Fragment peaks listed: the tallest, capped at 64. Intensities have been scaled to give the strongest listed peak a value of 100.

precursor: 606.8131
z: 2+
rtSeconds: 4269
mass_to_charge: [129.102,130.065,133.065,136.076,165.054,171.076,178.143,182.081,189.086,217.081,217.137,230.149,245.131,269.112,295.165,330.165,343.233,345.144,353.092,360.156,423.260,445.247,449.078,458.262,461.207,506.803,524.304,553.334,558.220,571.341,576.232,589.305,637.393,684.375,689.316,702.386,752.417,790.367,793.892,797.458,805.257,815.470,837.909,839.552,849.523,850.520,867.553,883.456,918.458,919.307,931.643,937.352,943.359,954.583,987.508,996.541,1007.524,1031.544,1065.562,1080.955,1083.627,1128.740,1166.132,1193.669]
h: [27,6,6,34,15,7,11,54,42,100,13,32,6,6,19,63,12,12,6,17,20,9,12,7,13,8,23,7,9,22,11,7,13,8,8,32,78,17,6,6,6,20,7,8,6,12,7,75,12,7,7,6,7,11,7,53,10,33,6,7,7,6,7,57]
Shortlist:
1. SELMDITKLY (very strong)
Bonds covered: 8 of 9; From protein: Nuclear pore complex protein Nup155 (NUP155, O75694); Species: Homo sapiens; Precursor neutral mass: 1211.612 Da
Peak labels: imm Y = 136.076, y1 = 182.081, a2 = 189.086, b2 = 217.081, LM-28 internal = 217.137, TK internal = 230.149, LM internal = 245.131, y2 = 295.165, b3 = 330.165, ITK internal = 343.233, LMD internal = 360.156, y3 = 423.260, DITK internal = 458.262, b4 = 461.207, y4 = 524.304, b5-18 = 558.220, b5 = 576.232, y5 = 637.393, b6 = 689.316, y6 = 752.417, b7 = 790.367, y7 = 883.456, b8 = 918.458, y8 = 996.541, b9 = 1031.544

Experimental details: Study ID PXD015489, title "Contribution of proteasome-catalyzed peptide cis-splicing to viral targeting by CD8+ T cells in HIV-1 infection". Taxon: Homo sapiens. Sample details: strain: C8166; material: T cell line cells; treatment: HIV-1 IIIB infection; extract: HLA class I-bound peptides (W6/32 immunoprecipitation). The peptides under study were measured in the absence of a protease digestion step. Mass spectrometer used: Orbitrap Fusion Lumos.